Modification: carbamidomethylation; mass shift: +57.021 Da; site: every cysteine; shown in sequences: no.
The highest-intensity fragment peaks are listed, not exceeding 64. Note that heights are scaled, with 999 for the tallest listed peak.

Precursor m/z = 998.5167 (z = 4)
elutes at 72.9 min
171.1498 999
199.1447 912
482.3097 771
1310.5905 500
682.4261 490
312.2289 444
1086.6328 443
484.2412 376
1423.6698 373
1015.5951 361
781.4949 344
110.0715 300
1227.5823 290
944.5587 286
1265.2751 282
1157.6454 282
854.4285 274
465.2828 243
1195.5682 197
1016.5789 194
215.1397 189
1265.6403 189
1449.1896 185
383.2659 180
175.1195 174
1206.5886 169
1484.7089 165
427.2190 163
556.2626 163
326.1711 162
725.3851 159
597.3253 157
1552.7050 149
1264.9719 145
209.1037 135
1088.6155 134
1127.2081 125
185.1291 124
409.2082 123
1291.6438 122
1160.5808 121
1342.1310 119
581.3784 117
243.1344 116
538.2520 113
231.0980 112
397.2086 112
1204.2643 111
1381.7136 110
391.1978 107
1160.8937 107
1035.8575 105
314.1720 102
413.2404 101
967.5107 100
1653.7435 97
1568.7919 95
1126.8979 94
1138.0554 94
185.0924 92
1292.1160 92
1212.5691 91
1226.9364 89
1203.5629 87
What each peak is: 175.1195: y1 +R, 482.3097: y4 +PPL, 581.3784: y5 +V, 682.4261: y6 +T, 781.4949: y7 +V, 944.5587: y8 +Y, 1015.5951: y9 +A, 1086.6328: y10 +A, 1226.9364: y33+++, 199.1447: b2 +VV, 312.2289: b3 +L, 383.2659: b4 +A, 465.2828: y4-NH3, 171.1498: a2, 185.1291: int. LA, 209.1037: int. AH, 215.1397: int. TL, 231.0980: int. ET, 314.1720: int. LAE, 413.2404: int. VLAE, 110.0715: Imm-H
Proposed sequence: VVLAETTTAHATLTGLHYYHQDWSHAAAYVTVPPLR as its M+1 isotope
P(correct): 60%
Other contenders: VVLAETTTAHATLTGLHYYHQ[Deamidated]DWSHAAAYVTVPPLR, probability 30%
A deamidated peptide is hard to tell from a heavier isotope of the unmodified one.
Source protein: Dihydropyrimidinase-related protein 5 (DPYSL5, Q9BPU6)
Protein's organism: Homo sapiens
Precursor neutral mass: 3990.038 Da (M+1 peak)

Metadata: The biological source of the sample is Homo sapiens. Digestion enzyme: trypsin. Ions fragmented via HCD.